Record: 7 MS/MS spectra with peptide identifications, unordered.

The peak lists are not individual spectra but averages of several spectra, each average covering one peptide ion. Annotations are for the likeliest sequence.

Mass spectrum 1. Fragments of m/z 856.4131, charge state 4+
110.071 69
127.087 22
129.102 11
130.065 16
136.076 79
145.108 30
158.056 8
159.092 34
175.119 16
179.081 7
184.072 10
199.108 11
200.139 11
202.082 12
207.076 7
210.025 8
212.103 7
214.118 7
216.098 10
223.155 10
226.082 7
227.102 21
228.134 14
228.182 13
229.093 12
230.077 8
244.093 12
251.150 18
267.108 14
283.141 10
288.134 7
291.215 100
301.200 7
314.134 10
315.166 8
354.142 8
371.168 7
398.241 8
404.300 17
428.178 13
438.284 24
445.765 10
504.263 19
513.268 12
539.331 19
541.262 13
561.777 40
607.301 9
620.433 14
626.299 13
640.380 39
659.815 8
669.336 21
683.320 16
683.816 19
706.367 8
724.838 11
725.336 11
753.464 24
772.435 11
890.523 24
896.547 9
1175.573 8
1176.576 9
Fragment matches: y1+ = 291.215; y2+ = 438.284; y3+ = 539.331; y4+ = 640.380; y5+ = 753.464; y6+ = 890.523; y6++ = 445.765; y12++ = 772.435; b6-H3PO4++ = 504.263; b7-H3PO4++ = 561.777; b8-H3PO4++ = 626.299; b9-H3PO4++ = 683.320; int(SN-H2O) = 184.072; int(EP-CO) = 199.108; int(NL-CO) = 200.139; int(SN) = 202.082; int(NT) = 216.098; int(IH-CO) = 223.155; int(EN-H2O) = 226.082; int(EP) = 227.102; int(NL) = 228.134; int(EN) = 244.093; int(IH) = 251.150; int(TW) = 288.134; int(PES) = 314.134; int(SNL) = 315.166; int(PESN) = 428.178; int(PESNL) = 541.262; H immonium = 110.071; Y immonium = 136.076; W immonium = 159.092; cleaved tag = 145.108; b9-H3PO4++ isotope = 683.816
Potential peptides:
1) (+144.10)-WK(+144.10)GYS(+79.97)DDENTWEPESNLIHLTTFK(+144.10): 0.90
Formula: C144[13C]9H225N35[15N]3O49P | Monoisotopic mass: 3421.6233 Da | Cleavages seen: 7 of 23

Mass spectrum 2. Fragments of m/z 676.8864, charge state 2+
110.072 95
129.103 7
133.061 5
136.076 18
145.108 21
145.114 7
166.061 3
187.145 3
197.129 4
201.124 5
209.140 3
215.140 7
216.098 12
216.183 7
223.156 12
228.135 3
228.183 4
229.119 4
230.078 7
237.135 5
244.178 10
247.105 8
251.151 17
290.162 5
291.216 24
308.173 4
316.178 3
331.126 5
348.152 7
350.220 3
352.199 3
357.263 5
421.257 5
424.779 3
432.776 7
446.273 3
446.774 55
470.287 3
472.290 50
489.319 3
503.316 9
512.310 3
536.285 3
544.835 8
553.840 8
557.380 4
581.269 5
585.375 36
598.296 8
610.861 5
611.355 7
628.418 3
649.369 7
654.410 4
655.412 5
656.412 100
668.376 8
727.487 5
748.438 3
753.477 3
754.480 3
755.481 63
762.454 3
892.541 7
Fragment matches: y1+ = 133.061; y2+ = 247.105; y3+ = 348.152; y5+ = 598.296; b1+ = 244.178; b2+ = 357.263; b3+ = 472.290; b4+ = 585.375; b5+ = 656.412; b6+ = 755.481; b7+ = 892.541; b7++ = 446.774; b8++ = 503.316; b9++ = 553.840; b10++ = 610.861; y2-NH3+ = 230.078; y3-NH3+ = 331.126; y5-NH3+ = 581.269; b9-H2O++ = 544.835; a1+ = 216.183; a4+ = 557.380; a5+ = 628.418; a6+ = 727.487; prec-NH3++ = 668.376; int(IT-CO) = 187.145; int(IT-H2O) = 197.129; int(LD-CO) = 201.124; int(VH-CO) = 209.140; int(IT) = 215.140; int(TN) = 216.098; int(HI-CO) = 223.156; int(LD) = 229.119; int(VH) = 237.135; int(HI) = 251.151; int(AVH) = 308.173; int(VHI) = 350.220; int(HIT) = 352.199; int(LAVH) = 421.257; H immonium = 110.072; cleaved tag = 145.108
Potential peptides:
1) (+144.10)-VLDLAVHITNN: 0.99
Formula: C57[13C]3H101N16[15N]O18 | Monoisotopic mass: 1351.7581 Da | Cleavages seen: 10 of 10

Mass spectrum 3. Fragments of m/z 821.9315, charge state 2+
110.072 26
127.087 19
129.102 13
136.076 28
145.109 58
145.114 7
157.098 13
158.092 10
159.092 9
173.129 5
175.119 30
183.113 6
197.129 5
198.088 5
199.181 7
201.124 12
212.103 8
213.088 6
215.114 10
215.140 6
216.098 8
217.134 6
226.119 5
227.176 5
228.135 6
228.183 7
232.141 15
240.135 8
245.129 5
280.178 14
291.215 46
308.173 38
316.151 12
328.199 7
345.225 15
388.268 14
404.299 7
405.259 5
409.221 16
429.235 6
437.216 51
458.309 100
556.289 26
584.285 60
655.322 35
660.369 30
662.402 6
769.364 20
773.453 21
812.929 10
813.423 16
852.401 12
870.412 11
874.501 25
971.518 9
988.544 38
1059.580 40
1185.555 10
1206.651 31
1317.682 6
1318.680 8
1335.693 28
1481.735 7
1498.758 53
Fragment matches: y1+ = 175.119; y2+ = 232.141; y3+ = 345.225; y4+ = 458.309; y6+ = 660.369; y7+ = 773.453; y8+ = 874.501; y9+ = 988.544; y10+ = 1059.580; y11+ = 1206.651; y12+ = 1335.693; b1+ = 308.173; b2+ = 437.216; b3+ = 584.285; b4+ = 655.322; b5+ = 769.364; b6+ = 870.412; b9+ = 1185.555; y1-NH3+ = 158.092; y2-NH3+ = 215.114; y3-NH3+ = 328.199; y9-NH3+ = 971.518; y12-H2O+ = 1317.682; b6-H2O+ = 852.401; a1+ = 280.178; a2+ = 409.221; a3+ = 556.289; prec-H2O++ = 812.929; prec-NH3++ = 813.423; int(IS-CO) = 173.129; int(IS-H2O) = 183.113; int(TI-H2O) = 197.129; int(NT-H2O) = 198.088; int(II-CO) = 199.181; int(IS) = 201.124; int(TI) = 215.140; int(NT) = 216.098; int(II) = 227.176; int(ISD) = 316.151; int(ISDI) = 429.235; Y immonium = 136.076; cleaved tag = 145.109; y12-H2O+ isotope = 1318.680
Potential peptides:
1) (+144.10)-YEFANTISDIIGR: 0.99
Formula: C71[13C]3H115N18[15N]O23 | Monoisotopic mass: 1641.8484 Da | Cleavages seen: 11 of 12

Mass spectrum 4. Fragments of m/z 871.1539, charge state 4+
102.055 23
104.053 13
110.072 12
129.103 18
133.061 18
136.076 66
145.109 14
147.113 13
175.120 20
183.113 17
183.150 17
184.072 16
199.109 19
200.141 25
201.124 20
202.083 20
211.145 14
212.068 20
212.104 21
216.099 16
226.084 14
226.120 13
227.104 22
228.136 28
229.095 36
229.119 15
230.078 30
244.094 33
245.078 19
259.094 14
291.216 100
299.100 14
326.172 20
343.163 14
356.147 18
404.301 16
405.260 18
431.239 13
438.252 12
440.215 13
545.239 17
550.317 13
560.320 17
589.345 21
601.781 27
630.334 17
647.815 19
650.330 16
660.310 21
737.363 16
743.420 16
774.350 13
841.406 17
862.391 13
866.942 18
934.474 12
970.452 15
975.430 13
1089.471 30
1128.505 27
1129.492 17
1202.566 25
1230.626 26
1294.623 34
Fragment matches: y1+ = 291.216; y2+ = 438.252; b3+ = 431.239; b5+ = 660.310; b6+ = 774.350; b8+ = 975.430; b9+ = 1089.471; b10+ = 1202.566; E immonium = 102.055; M immonium = 104.053; cleaved tag = 145.109
Potential peptides:
1) (+144.10)-TNANDNSNNLPIDNSSNIEPEEM(+15.99)EIQM(+15.99)K(+144.10): 0.85
Formula: C135[13C]6H229N39[15N]2O57S2 | Monoisotopic mass: 3480.5864 Da | Cleavages seen: 8 of 27

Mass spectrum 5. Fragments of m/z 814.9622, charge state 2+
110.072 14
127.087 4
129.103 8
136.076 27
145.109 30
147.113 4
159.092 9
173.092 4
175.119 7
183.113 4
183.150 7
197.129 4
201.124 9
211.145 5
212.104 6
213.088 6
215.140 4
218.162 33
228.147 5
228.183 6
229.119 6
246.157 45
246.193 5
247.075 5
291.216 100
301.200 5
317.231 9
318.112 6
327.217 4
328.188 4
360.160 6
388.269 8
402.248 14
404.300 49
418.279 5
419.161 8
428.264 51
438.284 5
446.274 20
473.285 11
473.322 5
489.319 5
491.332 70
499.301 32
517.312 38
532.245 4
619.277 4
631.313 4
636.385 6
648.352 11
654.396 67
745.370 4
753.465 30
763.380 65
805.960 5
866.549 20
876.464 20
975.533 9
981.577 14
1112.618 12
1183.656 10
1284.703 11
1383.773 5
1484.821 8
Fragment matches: y1+ = 291.216; y2+ = 404.300; y3+ = 491.332; y4+ = 654.396; y5+ = 753.465; y6+ = 866.549; y7+ = 981.577; y8+ = 1112.618; y9+ = 1183.656; y10+ = 1284.703; y11+ = 1383.773; b1+ = 246.157; b3+ = 446.274; b4+ = 517.312; b5+ = 648.352; b6+ = 763.380; b7+ = 876.464; b8+ = 975.533; y3-H2O+ = 473.322; y4-H2O+ = 636.385; b2-H2O+ = 327.217; b3-H2O+ = 428.264; b4-H2O+ = 499.301; b6-H2O+ = 745.370; a1+ = 218.162; a2+ = 317.231; a3+ = 418.279; a4+ = 489.319; prec-H2O++ = 805.960; int(TA) = 173.092; int(VT-H2O) = 183.113; int(VT) = 201.124; int(DI) = 229.119; int(MD) = 247.075; int(AMD) = 318.112; int(DIV) = 328.188; int(MDI) = 360.160; int(TAMD) = 419.161; Y immonium = 136.076; cleaved tag = 145.109
Potential peptides:
1) (+144.10)-TVTAMDIVYSLK(+144.10): 0.99
Formula: C68[13C]6H125N15[15N]2O21S | Monoisotopic mass: 1627.9099 Da | Cleavages seen: 11 of 11

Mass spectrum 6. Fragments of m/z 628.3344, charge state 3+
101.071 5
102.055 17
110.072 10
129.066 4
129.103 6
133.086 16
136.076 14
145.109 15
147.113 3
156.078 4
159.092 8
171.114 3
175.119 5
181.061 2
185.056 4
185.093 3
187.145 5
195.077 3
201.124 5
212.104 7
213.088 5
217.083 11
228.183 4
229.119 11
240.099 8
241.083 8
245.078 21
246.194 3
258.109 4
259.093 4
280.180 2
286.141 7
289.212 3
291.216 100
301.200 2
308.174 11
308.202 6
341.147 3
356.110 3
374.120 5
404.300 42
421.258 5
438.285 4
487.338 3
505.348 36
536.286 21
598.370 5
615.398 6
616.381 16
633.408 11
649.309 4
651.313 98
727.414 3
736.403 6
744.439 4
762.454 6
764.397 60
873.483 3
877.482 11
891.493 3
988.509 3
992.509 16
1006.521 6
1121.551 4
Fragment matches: y1+ = 291.216; y2+ = 404.300; y3+ = 505.348; y4+ = 633.408; y5+ = 762.454; y6+ = 891.493; y7+ = 1006.521; b1+ = 308.174; b2+ = 421.258; b3+ = 536.286; b4+ = 651.313; b5+ = 764.397; b6+ = 877.482; b7+ = 992.509; b8+ = 1121.551; y3-H2O+ = 487.338; y4-H2O+ = 615.398; y4-NH3+ = 616.381; y4-H2O++ = 308.202; y5-H2O+ = 744.439; y6-H2O+ = 873.483; y7-H2O+ = 988.509; a1+ = 280.180; a5+ = 736.403; int(LD-CO) = 201.124; int(DE-CO) = 217.083; int(LD) = 229.119; int(EQ-H2O) = 240.099; int(EE-H2O) = 241.083; int(DE) = 245.078; int(EQ) = 258.109; int(EE) = 259.093; int(DEE-H2O) = 356.110; int(DEE) = 374.120; Q immonium = 101.071; E immonium = 102.055; Y immonium = 136.076; cleaved tag = 145.109
Potential peptides:
1) (+144.10)-YLDDLIDEEQTIK(+144.10): 0.99
Formula: C78[13C]6H135N17[15N]2O29 | Monoisotopic mass: 1881.9815 Da | Cleavages seen: 12 of 12

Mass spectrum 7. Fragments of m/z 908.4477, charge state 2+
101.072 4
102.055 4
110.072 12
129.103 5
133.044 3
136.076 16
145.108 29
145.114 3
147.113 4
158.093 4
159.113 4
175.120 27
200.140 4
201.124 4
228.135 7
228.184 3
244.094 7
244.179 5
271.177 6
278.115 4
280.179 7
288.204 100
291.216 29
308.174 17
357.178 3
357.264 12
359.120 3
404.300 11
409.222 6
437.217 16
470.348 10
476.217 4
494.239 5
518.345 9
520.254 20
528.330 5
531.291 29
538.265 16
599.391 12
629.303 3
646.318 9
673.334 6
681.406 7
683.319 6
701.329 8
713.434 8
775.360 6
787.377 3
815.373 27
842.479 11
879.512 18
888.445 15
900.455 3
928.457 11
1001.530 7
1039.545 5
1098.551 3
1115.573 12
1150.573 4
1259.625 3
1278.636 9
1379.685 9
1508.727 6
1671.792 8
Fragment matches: y1+ = 175.120; y2+ = 288.204; y4+ = 531.291; y5+ = 646.318; y6+ = 775.360; y7+ = 888.445; y8+ = 1001.530; y9+ = 1115.573; y10+ = 1278.636; y11+ = 1379.685; y12+ = 1508.727; b1+ = 308.174; b2+ = 437.217; b3+ = 538.265; b4+ = 701.329; b5+ = 815.373; b6+ = 928.457; y1-NH3+ = 158.093; y2-NH3+ = 271.177; y9-NH3+ = 1098.551; b3-H2O+ = 520.254; b4-H2O+ = 683.319; a1+ = 280.179; a2+ = 409.222; a4+ = 673.334; a5+ = 787.377; a6+ = 900.455; int(NI-CO) = 200.140; int(NI) = 228.135; int(DQ) = 244.094; int(YN) = 278.115; int(QDI) = 357.178; int(DQD) = 359.120; Q immonium = 101.072; E immonium = 102.055; Y immonium = 136.076; cleaved tag = 145.108
Potential peptides:
1) (+144.10)-YETYNILEDQDIR: 0.99
Formula: C77[13C]3H122N19[15N]O28 | Monoisotopic mass: 1814.8808 Da | Cleavages seen: 11 of 12

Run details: Biological source: Plasmodium falciparum. Note that fragmentation was by HCD.